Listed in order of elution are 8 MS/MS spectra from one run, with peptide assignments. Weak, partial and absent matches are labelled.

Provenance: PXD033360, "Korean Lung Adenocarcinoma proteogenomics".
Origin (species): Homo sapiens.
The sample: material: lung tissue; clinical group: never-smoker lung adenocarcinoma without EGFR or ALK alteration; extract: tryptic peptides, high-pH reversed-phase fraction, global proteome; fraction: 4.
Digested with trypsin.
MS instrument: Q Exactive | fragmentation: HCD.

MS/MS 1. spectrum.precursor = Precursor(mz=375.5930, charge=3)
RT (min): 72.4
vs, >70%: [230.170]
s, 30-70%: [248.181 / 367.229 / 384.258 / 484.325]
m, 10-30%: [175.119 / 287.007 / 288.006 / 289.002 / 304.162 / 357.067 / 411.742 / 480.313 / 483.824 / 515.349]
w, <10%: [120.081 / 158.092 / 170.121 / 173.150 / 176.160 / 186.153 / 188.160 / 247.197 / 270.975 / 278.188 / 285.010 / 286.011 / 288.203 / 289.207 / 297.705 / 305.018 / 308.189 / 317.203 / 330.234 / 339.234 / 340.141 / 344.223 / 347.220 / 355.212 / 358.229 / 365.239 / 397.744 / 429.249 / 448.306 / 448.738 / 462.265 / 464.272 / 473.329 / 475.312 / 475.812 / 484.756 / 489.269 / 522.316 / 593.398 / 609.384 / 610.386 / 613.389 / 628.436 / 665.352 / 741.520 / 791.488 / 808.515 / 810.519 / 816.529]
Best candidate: not identified
Precursor neutral mass: 1123.757 Da

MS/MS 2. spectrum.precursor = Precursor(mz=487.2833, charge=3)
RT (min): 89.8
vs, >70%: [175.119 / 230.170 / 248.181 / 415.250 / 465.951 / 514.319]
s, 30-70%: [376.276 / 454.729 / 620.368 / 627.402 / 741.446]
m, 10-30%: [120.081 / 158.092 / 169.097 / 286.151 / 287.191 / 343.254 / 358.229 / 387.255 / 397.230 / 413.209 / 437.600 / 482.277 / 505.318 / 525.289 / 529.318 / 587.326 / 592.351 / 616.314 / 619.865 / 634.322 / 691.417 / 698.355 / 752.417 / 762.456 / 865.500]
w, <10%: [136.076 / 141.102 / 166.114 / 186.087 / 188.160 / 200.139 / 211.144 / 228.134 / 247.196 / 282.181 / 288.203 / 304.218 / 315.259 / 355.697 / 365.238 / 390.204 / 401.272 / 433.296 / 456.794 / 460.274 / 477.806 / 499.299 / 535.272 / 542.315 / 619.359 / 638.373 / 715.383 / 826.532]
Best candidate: [+229.1629]-GQVLNIQM[+15.9949]RR
Est. probability: 0.90
Intensity explained: 46% | Backbone bonds with an ion: 7 of 9 | Precursor neutral mass: 1458.828 Da | Order not fixed by the main ion series: I6-M8
Matched peaks: 175.119 [y1]; 166.114 [y2^2]; 587.326 [y9^2]; 287.191 [b1]; 415.250 [b2]; 514.319 [b3]; 627.402 [b4]; 741.446 [b5]; 158.092 [y1-NH3]; 542.315 [y4-CH4SO]; 387.255 [a2]; 465.951 [parent-CH4SO^3]; 230.170 [whole tag]

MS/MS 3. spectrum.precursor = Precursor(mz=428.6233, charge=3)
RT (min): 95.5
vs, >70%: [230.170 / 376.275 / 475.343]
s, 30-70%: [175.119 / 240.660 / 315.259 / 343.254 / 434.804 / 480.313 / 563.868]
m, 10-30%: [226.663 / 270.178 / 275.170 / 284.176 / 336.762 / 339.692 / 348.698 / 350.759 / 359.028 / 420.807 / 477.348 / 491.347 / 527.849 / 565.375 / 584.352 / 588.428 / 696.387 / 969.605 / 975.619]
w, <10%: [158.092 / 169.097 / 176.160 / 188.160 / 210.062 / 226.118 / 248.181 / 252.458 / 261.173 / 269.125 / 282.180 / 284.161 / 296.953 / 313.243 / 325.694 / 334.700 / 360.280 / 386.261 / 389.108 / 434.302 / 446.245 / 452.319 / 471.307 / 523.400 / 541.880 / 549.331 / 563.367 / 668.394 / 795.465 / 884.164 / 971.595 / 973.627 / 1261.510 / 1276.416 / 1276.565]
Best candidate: [+229.1629]-IK[+229.1629]PALQR
Est. probability: 0.45
Also possible: [+229.1629]-LK[+229.1629]PALQR (0.25)
I/L variants: identical fragment masses.
Precursor neutral mass: 1282.848 Da
Matched peaks (first sequence): 175.119 [y1]; 584.352 [y5]; 471.307 [y6^2]; 343.254 [b1]; 350.759 [b2^2]; 434.804 [b4^2]; 491.347 [b5^2]; 158.092 [y1-NH3]; 315.259 [a1]; 282.180 [int PAL]; 230.170 [whole tag]

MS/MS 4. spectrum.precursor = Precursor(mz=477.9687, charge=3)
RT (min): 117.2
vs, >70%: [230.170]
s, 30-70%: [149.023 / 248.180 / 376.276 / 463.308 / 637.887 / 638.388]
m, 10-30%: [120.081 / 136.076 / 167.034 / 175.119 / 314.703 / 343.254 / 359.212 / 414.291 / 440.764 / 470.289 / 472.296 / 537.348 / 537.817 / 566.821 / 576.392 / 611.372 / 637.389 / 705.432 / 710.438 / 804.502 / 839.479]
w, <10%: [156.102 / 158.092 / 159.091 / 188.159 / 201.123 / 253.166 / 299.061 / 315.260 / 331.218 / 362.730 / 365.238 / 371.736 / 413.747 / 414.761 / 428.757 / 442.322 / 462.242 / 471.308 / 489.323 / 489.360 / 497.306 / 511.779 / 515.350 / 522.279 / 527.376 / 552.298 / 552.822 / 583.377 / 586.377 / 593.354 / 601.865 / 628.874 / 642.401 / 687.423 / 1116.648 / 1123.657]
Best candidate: [+229.1629]-ELRVELSK[+229.1629]
Est. probability: 0.98
Intensity explained: 42% | Backbone bonds with an ion: 7 of 7 | Precursor neutral mass: 1430.884 Da | Order not fixed by the main ion series: none
Matched peaks: 376.276 [y1]; 463.308 [y2]; 576.392 [y3]; 705.432 [y4]; 804.502 [y5]; 537.348 [y7^2]; 359.212 [b1]; 472.296 [b2]; 314.703 [b3^2]; 428.757 [b5^2]; 687.423 [y4-H2O]; 611.372 [b3-NH3]; 710.438 [b4-NH3]; 839.479 [b5-NH3]; 331.218 [a1]; 230.170 [whole tag]

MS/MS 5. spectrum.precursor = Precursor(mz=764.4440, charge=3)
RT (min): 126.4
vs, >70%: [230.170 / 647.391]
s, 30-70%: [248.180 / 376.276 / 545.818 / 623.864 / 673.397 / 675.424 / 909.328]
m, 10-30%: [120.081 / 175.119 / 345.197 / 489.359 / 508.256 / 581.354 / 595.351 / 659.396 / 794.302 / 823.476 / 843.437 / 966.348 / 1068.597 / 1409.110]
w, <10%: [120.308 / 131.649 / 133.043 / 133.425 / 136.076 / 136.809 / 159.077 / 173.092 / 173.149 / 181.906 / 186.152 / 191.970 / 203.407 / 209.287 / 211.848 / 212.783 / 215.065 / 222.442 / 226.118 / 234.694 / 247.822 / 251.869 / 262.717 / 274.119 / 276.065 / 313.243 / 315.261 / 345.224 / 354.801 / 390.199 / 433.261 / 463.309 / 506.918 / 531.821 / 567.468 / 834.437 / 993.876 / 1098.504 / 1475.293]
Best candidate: [+229.1629]-DYK[+229.1629]PQVGVIADPSSK[+229.1629]
Est. probability: 0.95
Intensity explained: 46% | Backbone bonds with an ion: 10 of 14 | Precursor neutral mass: 2290.310 Da | Order not fixed by the main ion series: P4-Q5, I9-D11, P12-S13
Matched peaks: 376.276 [y1]; 463.309 [y2]; 647.391 [y4]; 345.197 [b1]; 508.256 [b2]; 433.261 [b3^2]; 545.818 [b5^2]; 595.351 [b6^2]; 623.864 [b7^2]; 673.397 [b8^2]; 136.076 [imm(Y)]; 230.170 [whole tag]

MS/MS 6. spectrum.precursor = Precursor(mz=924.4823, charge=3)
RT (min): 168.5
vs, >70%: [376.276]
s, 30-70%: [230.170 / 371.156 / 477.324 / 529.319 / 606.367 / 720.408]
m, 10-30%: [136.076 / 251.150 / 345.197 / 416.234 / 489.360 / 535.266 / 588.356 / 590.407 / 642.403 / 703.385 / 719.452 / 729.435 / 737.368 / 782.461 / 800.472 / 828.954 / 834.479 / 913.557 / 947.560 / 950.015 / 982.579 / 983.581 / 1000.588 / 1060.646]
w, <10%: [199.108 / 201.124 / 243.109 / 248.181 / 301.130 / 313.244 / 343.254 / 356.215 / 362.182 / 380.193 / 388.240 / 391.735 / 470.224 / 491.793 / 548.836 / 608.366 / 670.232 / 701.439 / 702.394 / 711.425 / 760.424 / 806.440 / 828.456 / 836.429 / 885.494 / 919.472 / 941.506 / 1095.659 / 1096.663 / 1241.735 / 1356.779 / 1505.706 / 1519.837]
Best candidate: no peptide assigned
Precursor neutral mass: 2770.425 Da

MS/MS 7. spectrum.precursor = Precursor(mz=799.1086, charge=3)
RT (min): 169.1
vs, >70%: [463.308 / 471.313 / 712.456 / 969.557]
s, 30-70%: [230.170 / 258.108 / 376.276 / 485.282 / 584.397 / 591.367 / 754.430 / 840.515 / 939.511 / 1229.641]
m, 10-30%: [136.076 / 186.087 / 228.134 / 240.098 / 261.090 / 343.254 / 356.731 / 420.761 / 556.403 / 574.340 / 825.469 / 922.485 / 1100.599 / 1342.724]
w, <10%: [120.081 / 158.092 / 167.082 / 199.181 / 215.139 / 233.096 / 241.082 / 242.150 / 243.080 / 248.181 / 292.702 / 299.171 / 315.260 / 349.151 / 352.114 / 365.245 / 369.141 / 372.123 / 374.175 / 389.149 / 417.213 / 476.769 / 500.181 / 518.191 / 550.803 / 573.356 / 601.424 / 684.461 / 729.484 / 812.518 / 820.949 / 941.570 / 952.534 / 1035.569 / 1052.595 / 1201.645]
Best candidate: no peptide assigned
Precursor neutral mass: 2394.304 Da

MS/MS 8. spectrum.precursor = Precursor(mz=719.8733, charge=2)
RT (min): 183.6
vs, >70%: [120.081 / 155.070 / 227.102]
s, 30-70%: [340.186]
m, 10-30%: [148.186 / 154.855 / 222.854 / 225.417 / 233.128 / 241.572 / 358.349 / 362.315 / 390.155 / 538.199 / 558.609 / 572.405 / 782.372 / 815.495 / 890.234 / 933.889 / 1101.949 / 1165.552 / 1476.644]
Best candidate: no reliable match
Precursor neutral mass: 1437.732 Da